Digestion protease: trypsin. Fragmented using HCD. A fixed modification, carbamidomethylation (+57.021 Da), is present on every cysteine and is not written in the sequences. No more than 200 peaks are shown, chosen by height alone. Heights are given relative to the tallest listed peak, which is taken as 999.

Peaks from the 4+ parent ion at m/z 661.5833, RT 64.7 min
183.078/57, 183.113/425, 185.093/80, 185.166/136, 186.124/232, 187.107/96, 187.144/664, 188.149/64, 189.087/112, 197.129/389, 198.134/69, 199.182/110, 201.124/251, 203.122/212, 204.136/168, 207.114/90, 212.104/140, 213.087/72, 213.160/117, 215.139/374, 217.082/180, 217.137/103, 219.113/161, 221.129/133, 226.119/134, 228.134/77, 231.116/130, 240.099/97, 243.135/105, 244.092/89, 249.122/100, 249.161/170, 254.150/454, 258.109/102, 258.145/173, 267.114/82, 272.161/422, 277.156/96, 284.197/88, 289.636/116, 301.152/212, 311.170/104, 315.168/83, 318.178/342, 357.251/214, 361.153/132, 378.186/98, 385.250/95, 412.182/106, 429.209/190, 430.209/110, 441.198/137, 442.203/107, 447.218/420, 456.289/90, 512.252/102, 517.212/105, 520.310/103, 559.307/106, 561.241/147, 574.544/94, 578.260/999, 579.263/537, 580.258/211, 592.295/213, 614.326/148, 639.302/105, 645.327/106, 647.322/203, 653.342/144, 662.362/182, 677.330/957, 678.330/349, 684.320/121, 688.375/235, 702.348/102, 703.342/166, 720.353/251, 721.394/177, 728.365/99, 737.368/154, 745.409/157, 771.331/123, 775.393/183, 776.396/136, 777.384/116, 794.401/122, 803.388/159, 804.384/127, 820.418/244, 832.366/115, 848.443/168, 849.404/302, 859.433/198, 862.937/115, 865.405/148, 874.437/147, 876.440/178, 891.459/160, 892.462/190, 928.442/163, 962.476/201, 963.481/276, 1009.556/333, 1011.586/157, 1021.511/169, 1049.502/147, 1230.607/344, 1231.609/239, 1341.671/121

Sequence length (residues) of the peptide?
24 residues in total.

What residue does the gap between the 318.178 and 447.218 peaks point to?
The two peaks differ by 129.040; this matches glutamate (E), residue mass 129.043.

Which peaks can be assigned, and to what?
m/z 578.260: y5
m/z 677.330: y6
m/z 579.263: y5+i
m/z 254.150: b3-H2O
m/z 183.113: b2-H2O
m/z 272.161: b3
m/z 447.218: y4
m/z 678.330: y6+i
m/z 1230.607: y11
m/z 318.178: y3
m/z 201.124: b2
m/z 1231.609: y11+i
m/z 186.124: y2-H2O
m/z 357.251: a4
m/z 301.152: y3-NH3
m/z 859.433: y15²⁺
m/z 429.209: y4-H2O
m/z 204.136: y2
m/z 737.368: y13²⁺
m/z 561.241: y5-NH3
m/z 441.198: internal PVDE
m/z 1341.671: y12-NH3
m/z 289.636: y5²⁺
m/z 862.937: b16²⁺
m/z 430.209: y4-H2O+i
m/z 728.365: y13-H2O²⁺
m/z 187.107: y2-NH3
m/z 385.250: b4

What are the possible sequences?
LSAIYGGTYMLDKPVDEIVMENGK (prob. 99%)

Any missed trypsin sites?
None present.

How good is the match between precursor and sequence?
With a calculated m/z of 661.5816, the error comes to +2.6 ppm.